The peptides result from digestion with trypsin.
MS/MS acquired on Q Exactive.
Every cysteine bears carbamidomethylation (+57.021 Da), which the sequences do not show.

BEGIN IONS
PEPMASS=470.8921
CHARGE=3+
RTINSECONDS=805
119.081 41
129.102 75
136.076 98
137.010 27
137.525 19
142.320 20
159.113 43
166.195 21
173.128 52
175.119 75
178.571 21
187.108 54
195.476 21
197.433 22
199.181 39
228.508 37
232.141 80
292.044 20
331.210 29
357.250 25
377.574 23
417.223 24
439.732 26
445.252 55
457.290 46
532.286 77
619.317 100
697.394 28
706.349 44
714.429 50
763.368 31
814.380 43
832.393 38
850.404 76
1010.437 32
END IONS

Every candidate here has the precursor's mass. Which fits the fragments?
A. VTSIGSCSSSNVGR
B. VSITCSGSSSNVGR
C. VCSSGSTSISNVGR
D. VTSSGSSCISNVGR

B, i.e. VSITCSGSSSNVGR. Looking at matched b and y ions, we get 8 for A, 11 for B, 6 for C and 5 for D.

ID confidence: near certain
Fragment annotation: y1 (175.119), y2 (232.141), y3 (331.210), y4 (445.252), y5 (532.286), y6 (619.317), y7 (706.349), y8 (763.368), y9 (850.404), y10 (1010.437), b2 (187.108), y9-H2O (832.393), a2 (159.113)